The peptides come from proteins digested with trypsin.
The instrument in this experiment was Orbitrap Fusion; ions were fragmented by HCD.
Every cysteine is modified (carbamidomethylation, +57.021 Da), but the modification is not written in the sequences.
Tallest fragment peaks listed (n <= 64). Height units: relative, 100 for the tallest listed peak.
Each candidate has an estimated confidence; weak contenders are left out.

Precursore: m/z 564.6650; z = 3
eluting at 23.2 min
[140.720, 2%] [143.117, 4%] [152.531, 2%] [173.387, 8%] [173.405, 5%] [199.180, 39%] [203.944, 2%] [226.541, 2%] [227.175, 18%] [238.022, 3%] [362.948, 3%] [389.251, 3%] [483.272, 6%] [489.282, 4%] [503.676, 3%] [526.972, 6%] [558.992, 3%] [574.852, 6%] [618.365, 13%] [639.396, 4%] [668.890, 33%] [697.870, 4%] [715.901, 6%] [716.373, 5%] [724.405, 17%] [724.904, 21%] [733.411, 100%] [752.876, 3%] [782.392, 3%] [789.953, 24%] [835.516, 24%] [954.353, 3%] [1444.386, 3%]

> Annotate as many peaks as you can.
ion	m/z
y_13^2	733.411
a_2	199.180
y_12^2	668.890
y_14^2	789.953
y_7	835.516
y_13-NH3^2	724.904
b_2	227.175
y_13-H2O^2	724.405
y_11^2	618.365
y_14^3	526.972
y_10^2	574.852
y_5	639.396
precursor-NH3^3	558.992
y_3	389.251

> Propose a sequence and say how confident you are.
IIETSANKPVHLTLR (very high, 99%)